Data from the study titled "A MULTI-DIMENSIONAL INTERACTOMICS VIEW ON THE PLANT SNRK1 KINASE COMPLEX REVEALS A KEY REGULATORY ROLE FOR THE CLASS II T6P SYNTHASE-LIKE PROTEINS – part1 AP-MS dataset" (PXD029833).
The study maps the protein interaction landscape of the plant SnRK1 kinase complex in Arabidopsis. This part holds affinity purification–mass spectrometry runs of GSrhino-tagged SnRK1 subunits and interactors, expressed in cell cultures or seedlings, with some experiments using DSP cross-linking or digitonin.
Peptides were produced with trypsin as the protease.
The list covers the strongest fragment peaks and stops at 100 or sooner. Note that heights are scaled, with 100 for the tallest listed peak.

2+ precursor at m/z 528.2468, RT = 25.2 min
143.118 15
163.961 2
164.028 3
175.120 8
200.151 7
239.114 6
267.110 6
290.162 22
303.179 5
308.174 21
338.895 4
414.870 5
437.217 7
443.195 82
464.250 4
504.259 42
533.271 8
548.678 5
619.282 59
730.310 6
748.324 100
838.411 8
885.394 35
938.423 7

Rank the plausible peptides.
1. GIHEDSQNR (99%)

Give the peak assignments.
mz,ion
175.12,y1 +R
504.26,y4 +SQN
619.28,y5 +D
748.32,y6 +E
885.39,y7 +H
443.20,y7++
308.17,b3 +GIH
437.22,b4 +E
730.31,y6-H2O
290.16,b3-H2O
143.12,a2
239.11,internal HE-CO
267.11,internal HE

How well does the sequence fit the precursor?
The error is -0.1 ppm, given a calculated m/z of 528.2469.

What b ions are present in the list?
b3 and b4.